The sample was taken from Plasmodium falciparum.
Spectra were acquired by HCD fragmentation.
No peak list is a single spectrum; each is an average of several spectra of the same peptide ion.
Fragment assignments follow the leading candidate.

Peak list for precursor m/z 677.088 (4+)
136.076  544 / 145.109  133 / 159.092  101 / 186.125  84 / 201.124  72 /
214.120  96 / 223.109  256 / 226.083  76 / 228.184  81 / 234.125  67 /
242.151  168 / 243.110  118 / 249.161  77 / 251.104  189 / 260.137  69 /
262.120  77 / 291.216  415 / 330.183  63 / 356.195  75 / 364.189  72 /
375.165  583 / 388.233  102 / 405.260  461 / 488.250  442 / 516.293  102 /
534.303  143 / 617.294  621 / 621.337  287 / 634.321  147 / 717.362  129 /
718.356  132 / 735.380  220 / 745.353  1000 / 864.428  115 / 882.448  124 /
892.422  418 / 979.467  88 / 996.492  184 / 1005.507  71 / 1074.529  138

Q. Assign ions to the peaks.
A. y1 +K(itraq4) = 291.216, y2 +N = 405.260, y3 +E = 534.303, y4 +S = 621.337, y5 +N = 735.380, y6 +F = 882.448, y7 +N = 996.492, b1 +(itraq4)-D = 260.137, b2 +D = 375.165, b3 +I = 488.250, b4 +E = 617.294, b5 +Q = 745.353, b6 +F = 892.422, b7 +I = 1005.507, y2-NH3 = 388.233, y3-H2O = 516.293, y5-H2O = 717.362, y5-NH3 = 718.356, y7-NH3 = 979.467, b8-H2O = 1074.529, a6 = 864.428, int. NV-CO = 186.125, int. IS = 201.124, int. NV = 214.120, int. SY-CO = 223.109, int. NF-CO = 234.125, int. LQ = 242.151, int. QN = 243.110, int. SY = 251.104, int. NF = 262.120, int. LQN = 356.195, int. ISY = 364.189, immonium Y = 136.076, whole tag = 145.109

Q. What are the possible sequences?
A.
#1 (itraq4)-DDIEQFISYLQNVNFNSENK(itraq4): 0.99

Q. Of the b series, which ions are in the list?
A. b1, b2, b3, b4, b5, b6 and b7.